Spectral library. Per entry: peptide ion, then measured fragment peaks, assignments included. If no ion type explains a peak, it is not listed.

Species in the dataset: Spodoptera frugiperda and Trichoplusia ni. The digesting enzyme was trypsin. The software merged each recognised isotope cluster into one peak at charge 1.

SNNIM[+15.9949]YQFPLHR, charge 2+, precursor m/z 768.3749
175.119/240 [y1],202.083/411 [b2],288.134/60 [a3],312.178/200 [y2],316.126/300 [b3],375.170/63 [NIM[+15.9949] internal],429.209/110 [b4],439.166/56 [M[+15.9949]YQ internal]
505.288/56 [y4-NH3],522.316/621 [y4],669.384/489 [y5],797.442/269 [y6],960.509/999 [y7],1043.541/945 [y8-CH4SO],1107.538/477 [y8],1156.625/62 [y9-CH4SO]
Probability: 99%

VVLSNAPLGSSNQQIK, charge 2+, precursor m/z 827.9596
129.102/35 [y1-H2O],147.113/38 [y1],171.149/166 [a2],199.145/236 [b2],273.119/51 [SNA internal],312.230/48 [b3],386.204/63 [LSNA internal],536.298/37 [y10 2+]
584.340/43 [b6],717.389/37 [y6],804.416/43 [y7],861.440/206 [y8],974.521/33 [y9],1054.573/47 [y10-NH3],1071.579/999 [y10],1142.622/109 [y11]
1256.654/34 [y12],1343.687/154 [y13]
Probability: 99%

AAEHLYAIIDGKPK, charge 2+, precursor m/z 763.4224
129.103/319 [y1-H2O],143.081/28 [b2],147.113/111 [y1],186.124/166 [GK internal],223.156/33 [HL-CO internal],226.155/171 [y2-H2O],235.110/24 [YA internal],244.166/852 [y2]
249.098/32 [EH-H2O internal],251.150/96 [HL internal],267.108/162 [EH internal],301.151/97 [DGK internal],338.146/21 [AEH internal],342.201/22 [IID internal],348.190/157 [LYA internal],380.194/56 [EHL internal]
381.188/295 [a4],409.183/574 [b4],414.234/78 [IDGK internal],429.284/314 [y4],461.276/58 [LYAI internal],485.252/23 [HLYA internal],494.272/298 [y9-NH3 2+],522.268/691 [b5]
544.311/153 [y5],657.392/111 [y6],685.333/423 [b6],727.911/24 [y13 2+],756.369/599 [b7],770.481/134 [y7],841.516/382 [y8],869.450/498 [b8]
982.536/184 [b9],1004.578/999 [y9],1097.566/239 [b10],1117.659/525 [y10],1154.582/33 [b11],1254.720/396 [y11],1282.680/262 [b12],1383.769/88 [y12]
Probability: 99%